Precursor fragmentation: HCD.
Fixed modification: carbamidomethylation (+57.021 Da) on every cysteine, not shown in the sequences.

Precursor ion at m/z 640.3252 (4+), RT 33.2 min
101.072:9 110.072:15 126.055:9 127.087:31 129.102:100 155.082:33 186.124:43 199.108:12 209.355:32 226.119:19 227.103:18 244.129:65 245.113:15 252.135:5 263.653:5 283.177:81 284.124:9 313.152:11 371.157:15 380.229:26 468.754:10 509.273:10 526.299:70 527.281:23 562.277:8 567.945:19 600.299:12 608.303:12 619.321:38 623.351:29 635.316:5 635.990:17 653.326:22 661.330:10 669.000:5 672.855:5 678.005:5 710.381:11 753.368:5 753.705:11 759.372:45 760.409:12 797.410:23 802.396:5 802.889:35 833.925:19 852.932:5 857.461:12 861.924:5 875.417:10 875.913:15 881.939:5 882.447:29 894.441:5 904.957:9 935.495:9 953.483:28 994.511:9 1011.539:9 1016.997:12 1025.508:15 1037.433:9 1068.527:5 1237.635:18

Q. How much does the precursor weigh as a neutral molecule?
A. 2557.272 Da, which is the difference m/z − 1.00728 multiplied by 4.

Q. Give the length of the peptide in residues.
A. 26 residues in total.

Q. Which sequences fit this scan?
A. PGKPEGSPSQGGNKPQ(deam)GPPPHPGKPQ [99%]

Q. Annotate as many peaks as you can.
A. 244.13 -> y2, 526.30 -> y5, 263.65 -> y5²⁺, 760.41 -> y7, 857.46 -> y8, 1011.54 -> y10, 1237.64 -> y12, 619.32 -> y12²⁺, 797.41 -> y16²⁺, 904.96 -> y18²⁺, 953.48 -> y19²⁺, 635.99 -> y19³⁺, 1025.51 -> y21²⁺, 759.37 -> y23³⁺, 155.08 -> b2, 283.18 -> b3, 380.23 -> b4, 509.27 -> b5, 653.33 -> b7, 661.33 -> b14²⁺, 802.89 -> b17²⁺, 567.95 -> b18³⁺, 600.30 -> b19³⁺, 1017.00 -> b21²⁺, 226.12 -> y2-H2O, 227.10 -> y2-NH3, 994.51 -> y10-NH3, 562.28 -> y11-NH3²⁺, 852.93 -> y17-NH3²⁺, 635.32 -> b7-H2O, 127.09 -> a2, 186.12 -> GK internal, 252.14 -> GPP internal, 284.12 -> PEG internal, 313.15 -> PSQ internal, 371.16 -> PEGS internal, 101.07 -> imm(Q), 110.07 -> imm(H)

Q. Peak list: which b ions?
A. b2, b3, b4, b5, b7, b14, b17, b18, b19 and b21.

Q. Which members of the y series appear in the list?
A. y2, y5, y7, y8, y10, y12, y16, y18, y19, y21 and y23.

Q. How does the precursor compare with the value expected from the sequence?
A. theoretical_mz=640.3241; error=+1.7 ppm.